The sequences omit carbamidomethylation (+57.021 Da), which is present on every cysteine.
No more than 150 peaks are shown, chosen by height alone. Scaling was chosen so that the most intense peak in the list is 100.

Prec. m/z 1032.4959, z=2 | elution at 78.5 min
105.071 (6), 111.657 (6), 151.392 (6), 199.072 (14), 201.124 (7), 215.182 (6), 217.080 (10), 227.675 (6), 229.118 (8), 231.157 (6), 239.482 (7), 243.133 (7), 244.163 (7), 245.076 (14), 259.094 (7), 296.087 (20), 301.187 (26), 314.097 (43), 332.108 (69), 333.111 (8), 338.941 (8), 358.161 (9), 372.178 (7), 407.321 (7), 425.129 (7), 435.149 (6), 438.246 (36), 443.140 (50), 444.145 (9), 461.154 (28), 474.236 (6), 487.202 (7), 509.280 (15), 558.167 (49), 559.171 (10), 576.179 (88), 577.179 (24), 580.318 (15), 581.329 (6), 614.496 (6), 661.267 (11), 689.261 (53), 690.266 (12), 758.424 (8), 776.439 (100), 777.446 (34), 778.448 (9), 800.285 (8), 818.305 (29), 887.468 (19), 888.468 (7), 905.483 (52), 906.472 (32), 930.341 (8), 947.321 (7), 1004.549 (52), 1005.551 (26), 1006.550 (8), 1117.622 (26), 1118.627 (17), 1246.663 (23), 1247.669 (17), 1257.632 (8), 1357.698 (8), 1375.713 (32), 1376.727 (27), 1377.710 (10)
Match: (+27.99)-DTSEDIEELVEPVAAHGPK
Estimated probability: 0.90
Molecular formula: C88H138N22O35; Error: +3.8 ppm; Bonds covered: 15 of 18; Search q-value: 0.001; Protein: 26S proteasome non-ATPase regulatory subunit 1 (PSMD1, Q99460)
Identified fragments: 201.12 int DI-CO, 217.08 a2, 229.12 int DI, 243.13 int IE, 244.16 y2, 245.08 b2, 259.09 int EE, 301.19 y3, 314.10 b3-H2O, 332.11 b3, 333.11 b3 iso1, 358.16 int EDI, 372.18 int IEE, 438.25 y4, 443.14 b4-H2O, 444.15 b4-H2O iso1, 461.15 b4, 487.20 int EDIE, 509.28 y5, 558.17 b5-H2O, 559.17 b5-H2O iso1, 576.18 b5, 577.18 b5 iso1, 580.32 y6, 661.27 a6, 689.26 b6, 690.27 b6 iso1, 776.44 y8, 777.45 y8 iso1, 778.45 y8 iso2, 800.29 b7-H2O, 818.31 b7, 887.47 y9-H2O, 888.47 y9-H2O iso1, 905.48 y9, 1004.55 y10, 1005.55 y10 iso1, 1006.55 y10 iso2, 1117.62 y11, 1118.63 y11 iso1, 1246.66 y12, 1247.67 y12 iso1, 1357.70 y13-H2O, 1375.71 y13, 1376.73 y13 iso1

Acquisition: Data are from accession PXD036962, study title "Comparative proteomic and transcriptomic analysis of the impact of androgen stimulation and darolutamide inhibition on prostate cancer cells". Taxonomy: Homo sapiens. Sample conditions: strain: VCaP; material: prostate cancer cell line. Cleaved with trypsin. Recorded with HCD fragmentation (instrument: Q Exactive Plus).